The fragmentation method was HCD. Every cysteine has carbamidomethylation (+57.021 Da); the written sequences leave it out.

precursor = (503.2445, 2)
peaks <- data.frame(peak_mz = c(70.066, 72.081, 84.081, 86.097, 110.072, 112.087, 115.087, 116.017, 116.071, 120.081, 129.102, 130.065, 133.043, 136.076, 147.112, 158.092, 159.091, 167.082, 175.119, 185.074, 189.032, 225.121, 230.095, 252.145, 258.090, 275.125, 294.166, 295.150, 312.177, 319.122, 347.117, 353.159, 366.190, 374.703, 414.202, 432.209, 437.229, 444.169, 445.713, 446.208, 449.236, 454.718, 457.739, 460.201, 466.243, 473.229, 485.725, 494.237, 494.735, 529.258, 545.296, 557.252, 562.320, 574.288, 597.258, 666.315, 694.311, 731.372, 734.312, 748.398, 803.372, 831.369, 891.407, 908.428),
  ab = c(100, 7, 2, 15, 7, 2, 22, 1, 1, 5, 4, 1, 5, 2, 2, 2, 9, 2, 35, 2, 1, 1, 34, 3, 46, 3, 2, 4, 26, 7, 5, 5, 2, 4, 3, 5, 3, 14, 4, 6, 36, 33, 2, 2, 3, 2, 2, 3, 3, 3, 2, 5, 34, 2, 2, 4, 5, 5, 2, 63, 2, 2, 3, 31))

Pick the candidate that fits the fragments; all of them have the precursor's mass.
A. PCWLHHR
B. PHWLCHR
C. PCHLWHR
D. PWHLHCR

A.

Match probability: 0.99
Ion assignments: 70.066 imm P, 748.398 y5, 258.090 b2, 449.236 y3, 175.119 y1, 230.095 a2, 562.320 y4, 454.718 y6^2, 908.428 y6, 312.177 y2, 86.097 imm L/I, 444.169 b3, 159.091 imm W, 319.122 internal-CW-CO, 110.072 imm H, 446.208 y6-NH3^2, 347.117 internal-CW, 133.043 imm C(cam), 731.372 y5-NH3, 694.311 b5, 432.209 y3-NH3, 557.252 b4, 374.703 y5^2, 666.315 a5, 295.150 y2-NH3, 494.735 prec-NH3^2, 494.237 prec-H2O^2, 891.407 y6-NH3, 529.258 a4, 275.125 internal-HH, 437.229 internal-WLH, 460.201 internal-CWL, 831.369 b6, 366.190 y5-NH3^2, 112.087 imm R-NH3, 597.258 internal-CWLH, 294.166 y2-H2O, 545.296 y4-NH3, 803.372 a6, 158.092 y1-NH3, 574.288 internal-WLHH